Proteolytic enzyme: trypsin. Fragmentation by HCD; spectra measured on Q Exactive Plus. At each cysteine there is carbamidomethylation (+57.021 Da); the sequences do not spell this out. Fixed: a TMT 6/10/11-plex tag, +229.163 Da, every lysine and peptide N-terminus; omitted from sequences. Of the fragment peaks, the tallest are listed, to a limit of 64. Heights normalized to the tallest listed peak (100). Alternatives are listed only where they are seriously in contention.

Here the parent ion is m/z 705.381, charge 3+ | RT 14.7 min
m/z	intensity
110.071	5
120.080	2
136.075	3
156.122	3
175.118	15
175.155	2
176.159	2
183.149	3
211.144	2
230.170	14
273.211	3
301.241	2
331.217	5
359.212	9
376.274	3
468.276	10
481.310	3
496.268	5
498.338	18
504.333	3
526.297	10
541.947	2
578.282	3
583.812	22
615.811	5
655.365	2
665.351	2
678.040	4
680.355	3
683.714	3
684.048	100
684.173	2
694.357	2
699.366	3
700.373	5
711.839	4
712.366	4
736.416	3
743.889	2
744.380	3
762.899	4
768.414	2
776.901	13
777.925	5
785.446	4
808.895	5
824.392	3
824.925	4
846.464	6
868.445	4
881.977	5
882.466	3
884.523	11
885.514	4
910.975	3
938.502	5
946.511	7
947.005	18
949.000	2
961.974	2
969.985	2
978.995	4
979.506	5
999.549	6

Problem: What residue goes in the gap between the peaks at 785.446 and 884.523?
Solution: Difference 99.077, in line with valine (V) (residue mass 99.068).

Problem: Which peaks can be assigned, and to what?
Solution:
110.071 imm(H)
175.118 y1
230.170 whole tag
331.217 a1
359.212 b1
468.276 a2
481.310 y4-NH3
496.268 b2
498.338 y4
615.811 b6++
665.351 b7++
684.048 p-CH4SO+++
699.366 p-H2O+++
736.416 y11++
744.380 b9++
768.414 y7-NH3
785.446 y7
808.895 b10++
884.523 y8
999.549 y9

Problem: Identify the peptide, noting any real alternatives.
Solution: EHM(ox)KDDVTGEPLIR, probability 0.99

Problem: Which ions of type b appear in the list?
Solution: b1, b2, b6, b7, b9 and b10.